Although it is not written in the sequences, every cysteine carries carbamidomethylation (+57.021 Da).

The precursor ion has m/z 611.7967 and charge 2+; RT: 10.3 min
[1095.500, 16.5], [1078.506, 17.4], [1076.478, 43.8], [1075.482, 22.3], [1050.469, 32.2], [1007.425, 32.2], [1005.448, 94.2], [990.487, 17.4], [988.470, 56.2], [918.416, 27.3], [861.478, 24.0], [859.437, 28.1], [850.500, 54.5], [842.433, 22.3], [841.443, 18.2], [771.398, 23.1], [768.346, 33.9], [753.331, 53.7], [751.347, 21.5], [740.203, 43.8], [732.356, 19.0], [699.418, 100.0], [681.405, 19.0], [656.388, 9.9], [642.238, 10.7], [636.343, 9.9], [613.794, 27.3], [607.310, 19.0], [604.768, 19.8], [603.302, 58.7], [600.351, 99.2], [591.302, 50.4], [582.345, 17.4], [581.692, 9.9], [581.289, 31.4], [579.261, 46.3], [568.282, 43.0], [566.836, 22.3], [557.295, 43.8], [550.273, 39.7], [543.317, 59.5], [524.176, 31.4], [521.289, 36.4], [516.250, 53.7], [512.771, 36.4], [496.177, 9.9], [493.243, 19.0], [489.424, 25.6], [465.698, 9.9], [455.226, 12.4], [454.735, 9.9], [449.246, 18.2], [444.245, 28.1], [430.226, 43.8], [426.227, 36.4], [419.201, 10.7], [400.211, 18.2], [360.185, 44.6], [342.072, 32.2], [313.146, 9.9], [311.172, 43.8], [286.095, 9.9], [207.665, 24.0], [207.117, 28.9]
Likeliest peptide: SFECVRPEAK
ID confidence: 99%
Mods: only the fixed ones; Formula: C52H83N15O17S; Precursor mass error: -1.9 ppm; Share of listed intensity explained: 34%; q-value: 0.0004; Order taken from the database: P7-E8
Annotated peaks: 426.23 y4-H2O | 430.23 y7²⁺ | 444.25 y4 | 524.18 b4 | 568.28 y9²⁺ | 582.35 y5-H2O | 600.35 y5 | 681.41 y6-H2O | 699.42 y6 | 841.44 y7-H2O | 842.43 y7-NH3 | 859.44 y7 | 988.47 y8 | 1005.45 b8 | 1076.48 b9

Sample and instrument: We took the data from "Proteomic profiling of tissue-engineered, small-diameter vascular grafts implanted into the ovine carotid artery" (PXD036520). Sample source (organism): Ovis aries. Protein cleavage by trypsin. These spectra were measured on timsTOF Pro.